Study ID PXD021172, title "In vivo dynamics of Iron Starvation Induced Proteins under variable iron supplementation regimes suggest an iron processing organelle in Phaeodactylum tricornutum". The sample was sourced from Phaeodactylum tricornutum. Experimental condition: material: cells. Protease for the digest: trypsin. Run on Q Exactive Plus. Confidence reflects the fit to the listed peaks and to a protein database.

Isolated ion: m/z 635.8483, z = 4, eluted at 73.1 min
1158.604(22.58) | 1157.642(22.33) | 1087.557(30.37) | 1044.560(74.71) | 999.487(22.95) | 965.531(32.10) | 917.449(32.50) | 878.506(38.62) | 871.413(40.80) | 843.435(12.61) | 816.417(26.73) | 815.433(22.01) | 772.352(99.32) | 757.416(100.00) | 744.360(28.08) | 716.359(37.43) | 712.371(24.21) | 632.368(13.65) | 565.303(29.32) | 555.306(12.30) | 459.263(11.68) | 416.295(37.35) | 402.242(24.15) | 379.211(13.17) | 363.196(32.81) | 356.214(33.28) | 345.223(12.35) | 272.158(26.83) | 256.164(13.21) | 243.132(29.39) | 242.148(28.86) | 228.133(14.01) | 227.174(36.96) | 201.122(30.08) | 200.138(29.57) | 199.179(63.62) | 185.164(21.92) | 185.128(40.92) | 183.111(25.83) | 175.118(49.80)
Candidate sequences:
1. DLRNDSAVQLSALLSSLPEDIRK 90%
Precursor error: +1.4 ppm
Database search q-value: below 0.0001
Source protein: CID domain-containing protein (PHATRDRAFT_49436, B7GAK8)
Species: Phaeodactylum tricornutum
What each peak is:
1158.604(22.58) unassigned | 1157.642(22.33) y10 | 1087.557(30.37) unassigned | 1044.560(74.71) y9 | 999.487(22.95) unassigned | 965.531(32.10) unassigned | 917.449(32.50) unassigned | 878.506(38.62) unassigned | 871.413(40.80) b8 | 843.435(12.61) unassigned | 816.417(26.73) unassigned | 815.433(22.01) unassigned | 772.352(99.32) b7 | 757.416(100.00) y6 | 744.360(28.08) a7 | 716.359(37.43) unassigned | 712.371(24.21) unassigned | 632.368(13.65) unassigned | 565.303(29.32) unassigned | 555.306(12.30) unassigned | 459.263(11.68) unassigned | 416.295(37.35) y3 | 402.242(24.15) unassigned | 379.211(13.17) y6++ | 363.196(32.81) unassigned | 356.214(33.28) unassigned | 345.223(12.35) unassigned | 272.158(26.83) int LSA | 256.164(13.21) unassigned | 243.132(29.39) unassigned | 242.148(28.86) unassigned | 228.133(14.01) unassigned | 227.174(36.96) unassigned | 201.122(30.08) a2 | 200.138(29.57) y3-NH3++ | 199.179(63.62) unassigned | 185.164(21.92) unassigned | 185.128(40.92) unassigned | 183.111(25.83) unassigned | 175.118(49.80) unassigned